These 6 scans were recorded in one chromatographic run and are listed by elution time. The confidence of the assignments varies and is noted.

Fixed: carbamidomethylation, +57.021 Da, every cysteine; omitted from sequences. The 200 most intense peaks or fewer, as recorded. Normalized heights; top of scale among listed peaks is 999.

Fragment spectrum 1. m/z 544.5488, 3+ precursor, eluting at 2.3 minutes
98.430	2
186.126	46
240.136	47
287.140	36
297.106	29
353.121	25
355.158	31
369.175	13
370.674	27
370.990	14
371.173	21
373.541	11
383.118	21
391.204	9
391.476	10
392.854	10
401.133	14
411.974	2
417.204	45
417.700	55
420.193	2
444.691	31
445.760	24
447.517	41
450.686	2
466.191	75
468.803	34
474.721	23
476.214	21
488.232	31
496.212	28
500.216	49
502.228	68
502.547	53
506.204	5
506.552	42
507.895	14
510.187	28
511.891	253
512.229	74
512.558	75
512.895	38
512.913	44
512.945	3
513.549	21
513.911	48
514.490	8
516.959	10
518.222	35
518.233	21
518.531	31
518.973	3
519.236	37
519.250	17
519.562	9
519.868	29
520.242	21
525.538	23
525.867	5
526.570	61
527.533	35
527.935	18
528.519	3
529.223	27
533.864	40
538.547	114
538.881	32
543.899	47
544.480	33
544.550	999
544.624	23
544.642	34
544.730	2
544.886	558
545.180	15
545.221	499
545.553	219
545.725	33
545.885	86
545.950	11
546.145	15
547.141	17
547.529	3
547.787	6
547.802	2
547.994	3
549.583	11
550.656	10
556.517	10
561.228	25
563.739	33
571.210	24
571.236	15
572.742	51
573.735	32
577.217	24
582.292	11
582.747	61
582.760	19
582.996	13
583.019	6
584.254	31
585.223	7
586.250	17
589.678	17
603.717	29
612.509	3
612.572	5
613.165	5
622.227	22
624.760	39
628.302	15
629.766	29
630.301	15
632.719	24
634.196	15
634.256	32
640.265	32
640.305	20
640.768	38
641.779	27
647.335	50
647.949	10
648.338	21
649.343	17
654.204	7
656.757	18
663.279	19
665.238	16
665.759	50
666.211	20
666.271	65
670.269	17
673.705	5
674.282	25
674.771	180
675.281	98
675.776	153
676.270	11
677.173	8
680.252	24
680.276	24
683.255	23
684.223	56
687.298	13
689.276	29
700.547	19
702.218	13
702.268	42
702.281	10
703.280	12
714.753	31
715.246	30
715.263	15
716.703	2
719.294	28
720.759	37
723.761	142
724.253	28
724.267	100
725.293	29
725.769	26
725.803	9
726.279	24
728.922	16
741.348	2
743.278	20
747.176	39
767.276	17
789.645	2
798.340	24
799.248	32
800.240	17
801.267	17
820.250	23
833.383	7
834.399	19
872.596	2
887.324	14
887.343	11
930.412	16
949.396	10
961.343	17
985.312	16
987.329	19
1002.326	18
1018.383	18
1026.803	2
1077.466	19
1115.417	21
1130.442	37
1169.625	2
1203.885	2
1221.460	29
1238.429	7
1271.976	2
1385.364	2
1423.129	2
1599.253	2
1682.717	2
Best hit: GKS(+79.97)DSEDGEKENEK (confidence 95%)
Calculated monoisotopic mass: 1630.6360 Da
Neutral mass: 1630.625 Da
Residues the ladder does not order: G1-K2, G8-E9, E11-E13
Fragment matches: b2 at 186.126; b3 at 353.121; y7 2+ at 417.204; y8 2+ at 474.721; precursor-H3PO4 3+ at 511.891; precursor-H3PO4 3+ isotope at 512.229; y4 at 519.236; precursor-H2O 3+ at 538.547; precursor-H2O 3+ isotope at 538.881; precursor 3+ at 544.550; b11-H3PO4 2+ at 572.742; y10 2+ at 582.760; b6-H3PO4 at 586.250; b12-H3PO4 2+ at 629.766; y5-NH3 at 630.301; y11 2+ at 640.265; y11 2+ isotope at 640.768; y5 at 647.335; y5 isotope at 648.338; y5 2nd isotope at 649.343; b6-H2O at 666.211; y12-H3PO4 2+ at 674.771; b6 at 684.223; y12-H2O 2+ at 714.753; y12 2+ at 723.761; y12 2+ isotope at 724.267; b13 2+ at 743.278; b7 at 799.248; b9-H3PO4 at 887.343; y8-H2O at 930.412; b9 at 985.312; y9 at 1077.466

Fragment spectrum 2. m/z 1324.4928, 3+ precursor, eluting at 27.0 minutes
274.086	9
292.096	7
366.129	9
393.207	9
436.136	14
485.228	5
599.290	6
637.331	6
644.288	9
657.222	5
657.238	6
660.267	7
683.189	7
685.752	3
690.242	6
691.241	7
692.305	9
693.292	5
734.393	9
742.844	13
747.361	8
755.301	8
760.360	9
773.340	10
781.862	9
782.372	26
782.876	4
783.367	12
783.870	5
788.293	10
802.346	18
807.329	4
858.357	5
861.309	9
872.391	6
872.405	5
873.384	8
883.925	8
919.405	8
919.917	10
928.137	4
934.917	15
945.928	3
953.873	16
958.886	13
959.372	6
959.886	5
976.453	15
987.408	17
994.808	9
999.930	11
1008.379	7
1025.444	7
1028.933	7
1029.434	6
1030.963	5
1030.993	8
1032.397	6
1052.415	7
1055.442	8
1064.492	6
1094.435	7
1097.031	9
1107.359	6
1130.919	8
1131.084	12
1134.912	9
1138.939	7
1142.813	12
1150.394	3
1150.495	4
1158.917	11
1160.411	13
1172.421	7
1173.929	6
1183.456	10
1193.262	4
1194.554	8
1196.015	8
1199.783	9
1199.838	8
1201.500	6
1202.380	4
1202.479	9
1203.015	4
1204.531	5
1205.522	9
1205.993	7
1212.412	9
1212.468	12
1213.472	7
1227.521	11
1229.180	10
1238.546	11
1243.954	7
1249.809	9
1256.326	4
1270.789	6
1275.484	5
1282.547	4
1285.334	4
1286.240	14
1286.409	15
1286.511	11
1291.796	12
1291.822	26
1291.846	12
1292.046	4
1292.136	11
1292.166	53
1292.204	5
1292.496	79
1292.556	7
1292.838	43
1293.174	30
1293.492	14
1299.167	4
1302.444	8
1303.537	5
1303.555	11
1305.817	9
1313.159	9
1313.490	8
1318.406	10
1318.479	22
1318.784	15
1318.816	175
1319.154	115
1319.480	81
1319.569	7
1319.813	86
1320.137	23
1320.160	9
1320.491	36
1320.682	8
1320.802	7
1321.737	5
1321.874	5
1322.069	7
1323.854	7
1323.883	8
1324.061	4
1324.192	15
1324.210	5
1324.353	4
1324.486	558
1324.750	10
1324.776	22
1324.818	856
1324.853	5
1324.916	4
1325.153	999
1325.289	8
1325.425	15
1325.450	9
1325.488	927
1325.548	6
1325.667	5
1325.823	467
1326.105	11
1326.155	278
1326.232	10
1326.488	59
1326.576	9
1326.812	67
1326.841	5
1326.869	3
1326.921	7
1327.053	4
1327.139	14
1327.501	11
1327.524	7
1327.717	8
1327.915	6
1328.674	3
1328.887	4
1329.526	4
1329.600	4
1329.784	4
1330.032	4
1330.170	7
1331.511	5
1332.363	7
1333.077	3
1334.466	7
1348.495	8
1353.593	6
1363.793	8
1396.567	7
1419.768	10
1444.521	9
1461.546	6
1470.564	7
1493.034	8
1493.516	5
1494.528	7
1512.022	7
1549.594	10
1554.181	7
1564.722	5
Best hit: EKQEEEVDY(+79.97)ESEEEEEREGEENDDEDMQEER (confidence 55%)
Neutral mass: 3970.457 Da
Fragment matches: b5 at 644.288; y5 at 692.305; b6 at 773.340; b12 2+ at 788.293; y6 at 807.329; b7 at 872.391; b8 at 987.408; b9-H2O at 1212.468; b9-H2O isotope at 1213.472; precursor-H3PO4 3+ at 1291.822; precursor-H2O 3+ at 1318.479; precursor-NH3 3+ at 1318.816; precursor-NH3 3+ isotope at 1319.154; precursor-NH3 3+ 2nd isotope at 1319.480; precursor-NH3 3+ 3rd isotope at 1319.813; precursor 3+ at 1324.486; precursor 3+ isotope at 1324.818; precursor 3+ 2nd isotope at 1325.153; y23 2+ at 1493.034

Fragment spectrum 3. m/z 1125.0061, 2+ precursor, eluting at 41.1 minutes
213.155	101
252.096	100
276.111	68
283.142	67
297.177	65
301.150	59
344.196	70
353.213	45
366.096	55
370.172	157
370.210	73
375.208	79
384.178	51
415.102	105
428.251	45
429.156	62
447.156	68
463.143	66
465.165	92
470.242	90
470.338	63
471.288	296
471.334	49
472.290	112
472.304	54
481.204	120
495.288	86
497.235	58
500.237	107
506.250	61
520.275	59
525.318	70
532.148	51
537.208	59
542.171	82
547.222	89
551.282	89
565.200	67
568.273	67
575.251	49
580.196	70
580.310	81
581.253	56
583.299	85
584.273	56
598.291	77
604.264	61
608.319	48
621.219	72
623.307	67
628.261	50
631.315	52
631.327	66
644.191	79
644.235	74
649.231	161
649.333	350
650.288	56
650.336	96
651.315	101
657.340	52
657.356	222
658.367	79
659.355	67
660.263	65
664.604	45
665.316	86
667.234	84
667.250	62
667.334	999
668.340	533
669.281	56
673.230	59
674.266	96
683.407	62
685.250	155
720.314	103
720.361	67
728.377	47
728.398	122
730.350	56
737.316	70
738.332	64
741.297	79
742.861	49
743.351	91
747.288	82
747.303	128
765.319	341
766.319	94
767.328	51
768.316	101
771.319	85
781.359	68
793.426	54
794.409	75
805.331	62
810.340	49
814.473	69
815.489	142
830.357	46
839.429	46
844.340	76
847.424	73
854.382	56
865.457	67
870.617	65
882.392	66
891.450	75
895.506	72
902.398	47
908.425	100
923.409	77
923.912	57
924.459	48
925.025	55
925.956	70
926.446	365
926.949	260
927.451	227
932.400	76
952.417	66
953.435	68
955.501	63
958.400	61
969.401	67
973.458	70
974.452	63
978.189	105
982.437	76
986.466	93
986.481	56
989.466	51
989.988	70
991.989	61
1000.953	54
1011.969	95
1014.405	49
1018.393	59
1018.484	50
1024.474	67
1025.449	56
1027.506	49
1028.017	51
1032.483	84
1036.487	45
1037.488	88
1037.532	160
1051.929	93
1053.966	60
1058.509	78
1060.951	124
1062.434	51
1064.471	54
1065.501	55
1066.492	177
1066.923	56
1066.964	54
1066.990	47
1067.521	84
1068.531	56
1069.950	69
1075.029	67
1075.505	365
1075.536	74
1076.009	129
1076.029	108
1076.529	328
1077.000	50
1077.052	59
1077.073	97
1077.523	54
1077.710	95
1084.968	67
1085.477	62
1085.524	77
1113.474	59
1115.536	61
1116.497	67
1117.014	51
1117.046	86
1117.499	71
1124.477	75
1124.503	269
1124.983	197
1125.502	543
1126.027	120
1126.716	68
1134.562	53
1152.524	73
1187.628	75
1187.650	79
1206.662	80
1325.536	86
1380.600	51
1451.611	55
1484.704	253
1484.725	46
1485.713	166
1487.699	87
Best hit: DGKS(+79.97)PTVPCLQEEAGEPLGGK (confidence 98%)
Calculated monoisotopic mass: 2248.0083 Da
Neutral mass: 2247.998 Da
Residues the ladder does not order: D1-K3, T6-V7, P8-Q11, G15-E16, P17-K21
Fragment matches: b3-H2O at 283.142; b3 at 301.150; b4-H3PO4 at 370.172; VPCL internal at 470.242; y5 at 471.288; y5 isotope at 472.290; LQEE internal at 500.237; a5 at 537.208; b5 at 565.200; b6-H3PO4 at 568.273; y6-NH3 at 583.299; b6-NH3 at 649.231; y7 at 657.356; b7-H3PO4 at 667.334; PTVPCL internal at 668.340; y8 at 728.398; y14 2+ at 742.861; b7-H2O at 747.303; b7 at 765.319; b7 isotope at 766.319; b7 2nd isotope at 767.328; y9-H2O at 839.429; y17 2+ at 891.450; y18-H3PO4 2+ at 925.956; y10 at 986.466; y19-H3PO4 2+ at 989.988; b10-H3PO4 at 1037.488; y20-H2O 2+ at 1058.509; precursor-H3PO4 2+ at 1076.029; precursor-NH3 2+ at 1116.497; y14 at 1484.704; y14 isotope at 1485.713

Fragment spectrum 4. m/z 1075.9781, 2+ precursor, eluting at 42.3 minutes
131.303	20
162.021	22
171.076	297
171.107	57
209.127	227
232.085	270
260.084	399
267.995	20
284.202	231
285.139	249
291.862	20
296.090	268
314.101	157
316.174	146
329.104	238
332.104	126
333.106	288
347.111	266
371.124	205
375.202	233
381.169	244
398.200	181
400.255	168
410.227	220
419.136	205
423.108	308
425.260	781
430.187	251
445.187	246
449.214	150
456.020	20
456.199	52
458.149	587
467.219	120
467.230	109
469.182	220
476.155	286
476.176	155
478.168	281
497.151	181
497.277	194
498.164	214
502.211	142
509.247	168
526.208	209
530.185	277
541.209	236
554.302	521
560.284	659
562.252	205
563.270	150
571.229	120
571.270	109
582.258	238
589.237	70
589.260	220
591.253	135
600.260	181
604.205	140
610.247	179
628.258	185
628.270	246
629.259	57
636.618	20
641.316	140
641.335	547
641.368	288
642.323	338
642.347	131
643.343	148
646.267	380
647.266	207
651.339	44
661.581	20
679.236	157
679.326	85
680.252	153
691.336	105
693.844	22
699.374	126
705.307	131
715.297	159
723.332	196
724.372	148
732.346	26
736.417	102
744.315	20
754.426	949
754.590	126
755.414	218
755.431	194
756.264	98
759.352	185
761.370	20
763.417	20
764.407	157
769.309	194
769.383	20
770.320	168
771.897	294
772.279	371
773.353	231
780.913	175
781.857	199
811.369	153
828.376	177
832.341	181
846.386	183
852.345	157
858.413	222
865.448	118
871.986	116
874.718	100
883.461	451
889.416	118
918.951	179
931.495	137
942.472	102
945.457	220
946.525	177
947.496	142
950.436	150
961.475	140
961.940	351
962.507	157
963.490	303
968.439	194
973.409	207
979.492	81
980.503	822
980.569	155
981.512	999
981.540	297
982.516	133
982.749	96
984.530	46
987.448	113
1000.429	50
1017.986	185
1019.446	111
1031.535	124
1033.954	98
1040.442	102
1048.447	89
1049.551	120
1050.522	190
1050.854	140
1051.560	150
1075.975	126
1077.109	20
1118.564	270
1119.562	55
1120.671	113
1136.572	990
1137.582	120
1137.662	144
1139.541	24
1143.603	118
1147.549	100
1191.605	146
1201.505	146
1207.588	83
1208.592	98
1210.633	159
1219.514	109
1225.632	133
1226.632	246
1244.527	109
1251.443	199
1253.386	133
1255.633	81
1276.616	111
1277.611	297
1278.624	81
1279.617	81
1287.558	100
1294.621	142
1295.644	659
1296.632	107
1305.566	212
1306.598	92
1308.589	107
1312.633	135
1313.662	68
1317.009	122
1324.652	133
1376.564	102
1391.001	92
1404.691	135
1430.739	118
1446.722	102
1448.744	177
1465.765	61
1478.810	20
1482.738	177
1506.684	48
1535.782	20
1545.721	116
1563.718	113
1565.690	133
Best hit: SEDSGIGLSASS(+79.97)PELSEHLR (confidence 95%)
Calculated monoisotopic mass: 2149.9529 Da
Neutral mass: 2149.942 Da
Residues the ladder does not order: S1-D3, A10-S12, H18-R20
Fragment matches: DSG internal at 260.084; b3-H2O at 314.101; b3 at 332.104; b4 at 419.136; y3 at 425.260; b5-H2O at 458.149; LSEH internal at 467.219; b5 at 476.155; y4 at 554.302; b6-H2O at 571.229; b6 at 589.237; b7-H2O at 628.258; b7-H2O isotope at 629.259; y5 at 641.335; b7 at 646.267; b7 isotope at 647.266; y6-H2O at 736.417; y6 at 754.426; y6 isotope at 755.431; b8 at 759.352; y14-NH3 2+ at 773.353; y14 2+ at 781.857; b9-H2O at 828.376; b9 at 846.386; y16-NH3 2+ at 858.413; y7-H2O at 865.448; y7 at 883.461; y18-H3PO4 2+ at 918.951; y8-H2O at 962.507; y8-NH3 at 963.490; y8 at 980.503; y8 isotope at 981.512; y8 2nd isotope at 982.516; y9-H3PO4 at 1049.551; precursor 2+ at 1075.975; y10-H3PO4 at 1136.572; y10-H3PO4 isotope at 1137.582; y11-H3PO4 at 1207.588; y11-H3PO4 isotope at 1208.592; y11-H2O at 1287.558; y12-H3PO4 at 1294.621; y11 at 1305.566

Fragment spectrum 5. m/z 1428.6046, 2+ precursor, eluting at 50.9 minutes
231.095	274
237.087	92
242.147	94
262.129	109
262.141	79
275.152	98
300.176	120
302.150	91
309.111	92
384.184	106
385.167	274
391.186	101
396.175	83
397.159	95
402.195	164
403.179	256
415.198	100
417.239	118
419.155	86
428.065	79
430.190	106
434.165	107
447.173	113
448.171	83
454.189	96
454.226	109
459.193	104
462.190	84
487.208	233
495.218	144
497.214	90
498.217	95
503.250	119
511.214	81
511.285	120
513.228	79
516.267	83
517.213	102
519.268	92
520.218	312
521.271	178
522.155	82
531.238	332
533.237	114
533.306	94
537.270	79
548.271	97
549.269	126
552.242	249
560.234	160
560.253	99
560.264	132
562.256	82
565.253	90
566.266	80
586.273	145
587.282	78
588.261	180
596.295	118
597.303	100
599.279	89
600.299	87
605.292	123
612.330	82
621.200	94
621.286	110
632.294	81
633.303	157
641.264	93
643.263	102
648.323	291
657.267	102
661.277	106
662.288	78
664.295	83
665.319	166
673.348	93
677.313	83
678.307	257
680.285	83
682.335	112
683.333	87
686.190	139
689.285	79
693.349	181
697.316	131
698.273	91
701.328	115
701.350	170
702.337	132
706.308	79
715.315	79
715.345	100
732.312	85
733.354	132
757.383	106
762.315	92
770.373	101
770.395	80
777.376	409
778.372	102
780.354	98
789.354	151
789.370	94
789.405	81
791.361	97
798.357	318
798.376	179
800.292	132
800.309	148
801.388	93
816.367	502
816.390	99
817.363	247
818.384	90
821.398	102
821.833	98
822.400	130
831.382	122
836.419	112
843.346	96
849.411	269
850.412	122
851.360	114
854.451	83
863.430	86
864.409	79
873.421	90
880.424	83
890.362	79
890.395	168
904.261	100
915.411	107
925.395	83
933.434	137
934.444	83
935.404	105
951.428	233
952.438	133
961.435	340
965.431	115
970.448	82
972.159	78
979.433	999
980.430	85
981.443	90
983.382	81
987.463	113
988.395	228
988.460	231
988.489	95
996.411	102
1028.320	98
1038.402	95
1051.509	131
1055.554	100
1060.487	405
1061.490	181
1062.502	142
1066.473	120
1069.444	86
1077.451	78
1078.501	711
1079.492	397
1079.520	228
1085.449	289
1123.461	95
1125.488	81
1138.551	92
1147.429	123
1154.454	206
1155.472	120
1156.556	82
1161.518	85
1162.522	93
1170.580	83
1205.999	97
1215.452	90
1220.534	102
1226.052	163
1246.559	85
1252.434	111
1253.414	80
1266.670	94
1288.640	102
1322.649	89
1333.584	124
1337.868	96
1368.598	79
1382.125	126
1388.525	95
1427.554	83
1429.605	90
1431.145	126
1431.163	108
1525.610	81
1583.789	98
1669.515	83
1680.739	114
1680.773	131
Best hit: TEATQGLDYVPSAGTIS(+79.97)PTSS(+79.97)LEEDK (confidence 90%) or TEATQGLDYVPSAGTIS(+79.97)PTS(+79.97)SLEEDK (confidence 10%)
Calculated monoisotopic mass: 2855.2039 Da
Neutral mass: 2855.195 Da
Residues the ladder does not order: T1-E2, A3-T4, P11-I16, T19-S20, D25-K26
Fragment matches (top candidate): b2 at 231.095; y2 at 262.141; b4-H2O at 385.167; y3 at 391.186; b4 at 403.179; EATQ internal at 430.190; b5-H2O at 513.228; y4 at 520.218; b5 at 531.238; a6 at 560.264; b6 at 588.261; y5 at 633.303; a7 at 673.348; b7 at 701.350; y6-H3PO4 at 702.337; y7-H3PO4 at 789.354; b8-H2O at 798.357; y6 at 800.309; b8 at 816.367; b8 isotope at 817.363; y8-H3PO4 at 890.395; b9-H2O at 961.435; b9 at 979.433; b9 isotope at 980.430; y9-H3PO4 at 987.463; y8 at 988.395; b10-H2O at 1060.487; b10-H2O isotope at 1061.490; b10-H2O 2nd isotope at 1062.502; y19-H2O 2+ at 1069.444; b10 at 1078.501; y9 at 1085.449; y10-H3PO4 at 1154.454; y10 at 1252.434; y12-H3PO4 at 1368.598; y16-H3PO4 at 1680.739

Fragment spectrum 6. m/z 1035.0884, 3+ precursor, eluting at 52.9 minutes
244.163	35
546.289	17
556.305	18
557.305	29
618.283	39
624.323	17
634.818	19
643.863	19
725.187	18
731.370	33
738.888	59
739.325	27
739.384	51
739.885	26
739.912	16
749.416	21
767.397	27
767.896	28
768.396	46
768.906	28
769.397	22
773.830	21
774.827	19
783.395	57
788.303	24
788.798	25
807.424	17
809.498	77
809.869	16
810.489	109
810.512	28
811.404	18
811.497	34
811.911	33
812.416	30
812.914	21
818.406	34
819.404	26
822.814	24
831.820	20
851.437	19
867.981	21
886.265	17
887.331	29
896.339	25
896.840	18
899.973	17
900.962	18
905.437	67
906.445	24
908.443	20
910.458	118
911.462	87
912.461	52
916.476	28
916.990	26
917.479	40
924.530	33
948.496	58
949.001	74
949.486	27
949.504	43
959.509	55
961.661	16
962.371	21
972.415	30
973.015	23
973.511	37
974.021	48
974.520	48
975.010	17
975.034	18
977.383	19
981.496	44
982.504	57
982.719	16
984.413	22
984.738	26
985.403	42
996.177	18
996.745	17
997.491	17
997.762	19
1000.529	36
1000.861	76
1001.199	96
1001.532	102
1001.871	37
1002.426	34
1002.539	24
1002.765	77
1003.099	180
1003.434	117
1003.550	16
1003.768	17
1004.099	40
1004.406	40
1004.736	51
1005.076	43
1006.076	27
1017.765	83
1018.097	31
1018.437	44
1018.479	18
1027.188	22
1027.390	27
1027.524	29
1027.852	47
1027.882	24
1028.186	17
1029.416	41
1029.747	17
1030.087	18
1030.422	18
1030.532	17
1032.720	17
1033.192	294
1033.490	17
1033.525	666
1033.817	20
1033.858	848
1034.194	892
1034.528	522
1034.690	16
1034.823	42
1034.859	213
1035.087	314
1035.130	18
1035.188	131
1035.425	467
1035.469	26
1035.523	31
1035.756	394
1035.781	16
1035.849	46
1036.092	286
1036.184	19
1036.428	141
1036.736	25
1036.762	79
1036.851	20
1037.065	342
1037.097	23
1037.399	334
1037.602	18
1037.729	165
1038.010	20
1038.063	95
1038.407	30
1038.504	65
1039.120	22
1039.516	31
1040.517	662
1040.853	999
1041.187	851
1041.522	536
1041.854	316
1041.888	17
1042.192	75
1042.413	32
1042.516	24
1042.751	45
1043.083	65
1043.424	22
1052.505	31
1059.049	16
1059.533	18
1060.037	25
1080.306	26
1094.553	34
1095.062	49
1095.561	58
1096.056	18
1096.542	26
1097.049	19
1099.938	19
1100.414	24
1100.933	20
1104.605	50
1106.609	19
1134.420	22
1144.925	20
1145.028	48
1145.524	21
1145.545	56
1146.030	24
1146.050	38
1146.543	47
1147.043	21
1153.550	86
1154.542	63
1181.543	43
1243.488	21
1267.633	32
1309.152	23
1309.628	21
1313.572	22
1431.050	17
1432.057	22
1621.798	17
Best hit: LEDS(+79.97)EVRSVAS(+79.97)NQSEMEFSSLQDMPK (confidence 40%) or LEDS(+79.97)EVRS(+79.97)VASNQSEMEFSSLQDMPK (confidence 25%) or LEDSEVRS(+79.97)VAS(+79.97)NQSEMEFSSLQDMPK (confidence 15%) or LEDS(+79.97)EVRSVASNQS(+79.97)EMEFSSLQDMPK (confidence 5%)
Neutral mass: 3102.243 Da
Fragment matches (top candidate): y2 at 244.163; y5 at 618.283; y6 at 731.370; b13-H3PO4 2+ at 739.325; b13 2+ at 788.303; b13 2+ isotope at 788.798; b7-H3PO4 at 811.404; y7 at 818.406; y7 isotope at 819.404; b14-H2O 2+ at 822.814; b14 2+ at 831.820; b15-H2O 2+ at 887.331; b15 2+ at 896.339; b15 2+ isotope at 896.840; y8 at 905.437; y8 isotope at 906.445; b17-H3PO4 2+ at 977.383; b9-H3PO4 at 997.491; precursor-H3PO4 3+ at 1002.426; precursor-H3PO4 3+ isotope at 1002.765; precursor-H3PO4 3+ 2nd isotope at 1003.099; precursor-H3PO4 3+ 3rd isotope at 1003.434; precursor-NH3 3+ at 1029.416; precursor-NH3 3+ isotope at 1029.747; precursor-NH3 3+ 2nd isotope at 1030.087; precursor-NH3 3+ 3rd isotope at 1030.422; precursor 3+ at 1035.087; precursor 3+ isotope at 1035.425; precursor 3+ 2nd isotope at 1035.756; precursor 3+ 3rd isotope at 1036.092; y9 at 1052.505; b19-H2O 2+ at 1134.420; y10 at 1181.543; b21 2+ at 1243.488; y24 2+ at 1431.050

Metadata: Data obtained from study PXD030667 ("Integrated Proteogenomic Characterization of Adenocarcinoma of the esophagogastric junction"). Biological source: Homo sapiens. Peptides were generated by digestion with trypsin. The instrument was autoflex.